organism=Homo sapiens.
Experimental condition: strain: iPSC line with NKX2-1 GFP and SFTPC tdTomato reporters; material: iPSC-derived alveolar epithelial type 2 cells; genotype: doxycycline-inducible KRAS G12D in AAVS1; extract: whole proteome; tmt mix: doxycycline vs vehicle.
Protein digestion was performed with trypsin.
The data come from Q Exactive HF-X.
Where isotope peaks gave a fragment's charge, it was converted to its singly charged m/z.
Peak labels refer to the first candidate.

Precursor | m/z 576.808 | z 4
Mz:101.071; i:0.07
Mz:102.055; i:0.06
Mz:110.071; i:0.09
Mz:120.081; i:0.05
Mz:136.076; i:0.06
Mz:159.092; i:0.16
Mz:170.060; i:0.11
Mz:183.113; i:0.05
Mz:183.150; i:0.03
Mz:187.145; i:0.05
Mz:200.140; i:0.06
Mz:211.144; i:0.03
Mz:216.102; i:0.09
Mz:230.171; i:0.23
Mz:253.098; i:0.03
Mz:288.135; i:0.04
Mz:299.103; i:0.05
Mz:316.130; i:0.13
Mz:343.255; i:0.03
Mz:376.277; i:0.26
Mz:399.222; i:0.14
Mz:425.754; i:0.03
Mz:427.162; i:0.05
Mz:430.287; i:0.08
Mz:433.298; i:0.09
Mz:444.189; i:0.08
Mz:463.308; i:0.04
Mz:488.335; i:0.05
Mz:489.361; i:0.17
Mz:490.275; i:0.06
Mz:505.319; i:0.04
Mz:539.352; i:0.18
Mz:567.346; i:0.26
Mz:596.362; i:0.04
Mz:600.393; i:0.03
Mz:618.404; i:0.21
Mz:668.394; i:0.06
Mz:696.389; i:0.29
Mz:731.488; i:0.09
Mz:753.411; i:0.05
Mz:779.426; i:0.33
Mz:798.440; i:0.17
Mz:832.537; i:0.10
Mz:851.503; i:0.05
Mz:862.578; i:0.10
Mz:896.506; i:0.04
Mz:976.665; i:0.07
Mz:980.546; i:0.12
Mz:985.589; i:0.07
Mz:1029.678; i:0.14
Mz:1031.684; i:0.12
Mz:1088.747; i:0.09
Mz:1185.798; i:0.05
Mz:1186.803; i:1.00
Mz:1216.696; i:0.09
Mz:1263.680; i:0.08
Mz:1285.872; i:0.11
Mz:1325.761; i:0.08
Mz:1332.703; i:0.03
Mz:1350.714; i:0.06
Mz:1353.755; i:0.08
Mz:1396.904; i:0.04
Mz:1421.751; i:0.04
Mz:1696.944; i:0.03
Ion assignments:
- 376.28: y1
- 433.30: y2
- 596.36: y3
- 985.59: b4
- 1263.68: b6
- 1350.71: b7
- 1421.75: b8
- 1332.70: b7-H2O
- 102.06: imm(E)
- 136.08: imm(Y)
- 159.09: imm(W)
- 230.17: cleaved tag
Proposed peptide: [+229.1629]-WK[+229.1629]PDYDSAASEYGK[+229.1629] 0.90
PTMs: a TMT 6/10/11-plex tag on the N-terminus, a TMT 6/10/11-plex tag on K2 and a TMT 6/10/11-plex tag on K14 | Intensity explained: 17% | Bonds covered: 7 of 13 | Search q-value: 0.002 | Source protein: Gamma-soluble NSF attachment protein (NAPG, Q99747) | Protein's organism: Homo sapiens | Observed mass: 2303.203 Da